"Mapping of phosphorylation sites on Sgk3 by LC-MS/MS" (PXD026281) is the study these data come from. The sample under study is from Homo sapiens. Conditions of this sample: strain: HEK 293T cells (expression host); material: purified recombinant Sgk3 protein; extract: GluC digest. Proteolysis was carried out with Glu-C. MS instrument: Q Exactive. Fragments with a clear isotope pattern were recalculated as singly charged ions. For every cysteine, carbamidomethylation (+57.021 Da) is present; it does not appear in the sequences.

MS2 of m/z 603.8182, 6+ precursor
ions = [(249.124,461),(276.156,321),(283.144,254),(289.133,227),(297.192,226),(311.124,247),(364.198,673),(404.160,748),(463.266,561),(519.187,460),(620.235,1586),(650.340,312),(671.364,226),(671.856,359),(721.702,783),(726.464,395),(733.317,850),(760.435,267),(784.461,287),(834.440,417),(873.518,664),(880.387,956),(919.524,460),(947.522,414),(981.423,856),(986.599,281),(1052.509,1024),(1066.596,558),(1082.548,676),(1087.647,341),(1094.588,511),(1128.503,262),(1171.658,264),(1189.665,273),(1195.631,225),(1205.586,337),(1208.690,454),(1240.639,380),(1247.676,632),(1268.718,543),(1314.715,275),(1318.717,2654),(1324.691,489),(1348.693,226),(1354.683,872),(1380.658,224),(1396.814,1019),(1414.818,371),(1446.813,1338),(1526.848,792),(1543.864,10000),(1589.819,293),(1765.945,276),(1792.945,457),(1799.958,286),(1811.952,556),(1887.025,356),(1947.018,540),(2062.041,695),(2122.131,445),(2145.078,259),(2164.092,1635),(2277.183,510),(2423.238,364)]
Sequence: IKKIGDEYFTFITDCKDPKACTILLRGASKE
Conf.: 99%
Modifications: only the fixed ones | Monoisotopic mass: 3616.8633 Da | Error: +0.6 ppm | Share of listed intensity explained: 57% | Bond coverage: 17 of 30 | Protein match: T-complex protein 1 subunit gamma (CCT3, P49368) | Protein positions: 352-382
Fragment assignments: 249.124 -> FT internal | 276.156 -> y2+ | 289.133 -> CK internal | 297.192 -> PKA internal | 404.160 -> DCK internal | 519.187 -> DCKD internal | 671.856 -> b11++ | 721.702 -> y19+++ | 760.435 -> y7+ | 784.461 -> b7+ | 873.518 -> y8+ | 919.524 -> a8+ | 947.522 -> b8+ | 986.599 -> y9+ | 1066.596 -> a9+ | 1087.647 -> y10+ | 1094.588 -> b9+ | 1195.631 -> b10+ | 1247.676 -> y11+ | 1318.717 -> y12+ | 1324.691 -> b11-H2O+ | 1446.813 -> y13+ | 1526.848 -> y14-NH3+ | 1543.864 -> y14+ | 1947.018 -> y17+ | 2062.041 -> y18+ | 2145.078 -> y19-H2O+ | 2423.238 -> y21+